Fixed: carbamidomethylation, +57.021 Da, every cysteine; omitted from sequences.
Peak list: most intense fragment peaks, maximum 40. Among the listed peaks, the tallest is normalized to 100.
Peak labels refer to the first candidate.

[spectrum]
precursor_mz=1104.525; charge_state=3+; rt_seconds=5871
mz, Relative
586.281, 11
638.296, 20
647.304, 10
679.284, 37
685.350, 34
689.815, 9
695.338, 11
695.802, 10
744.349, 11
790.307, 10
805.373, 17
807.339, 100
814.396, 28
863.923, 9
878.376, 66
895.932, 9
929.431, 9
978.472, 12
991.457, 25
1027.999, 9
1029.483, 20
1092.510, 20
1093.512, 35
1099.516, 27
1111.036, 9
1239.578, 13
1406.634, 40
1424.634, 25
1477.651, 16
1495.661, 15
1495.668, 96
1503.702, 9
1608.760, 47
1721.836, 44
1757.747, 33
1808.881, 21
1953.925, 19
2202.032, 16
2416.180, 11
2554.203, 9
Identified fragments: {"y5": 679.284, "y6 +Q": 807.339, "y7 +A": 878.376, "y8 +L": 991.457, "y9 +T": 1092.510, "y10 +F": 1239.578, "y12 +YT": 1503.702, "b7": 685.350, "b8 +E": 814.396, "b10 +NT": 1029.483, "b13 +YTM": 1424.634, "b14 +A": 1495.668, "b15 +L": 1608.760, "b16 +L": 1721.836, "b17 +S": 1808.881, "y6-NH3": 790.307, "b13-H2O": 1406.634, "b14-H2O": 1477.651, "b18-H2O": 1953.925, "b20-H2O": 2202.032, "b22-H2O": 2416.180}
Leading candidate: AAVSDQLENTYTMALLSYTFTLAQNQDM[Oxidation]R (confidence 0.99)
Modifications: oxidation on M28; Calculated monoisotopic mass: 3310.5486 Da; Bonds covered: 14 of 28; Residues whose order the peaks leave open: A1-L7, N9-T10, Y11-M13, Y18-T19, N25-R29

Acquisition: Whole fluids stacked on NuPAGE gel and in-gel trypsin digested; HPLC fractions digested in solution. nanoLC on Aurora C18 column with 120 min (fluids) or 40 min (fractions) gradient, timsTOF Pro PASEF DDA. Digested with trypsin. MS used: timsTOF Pro.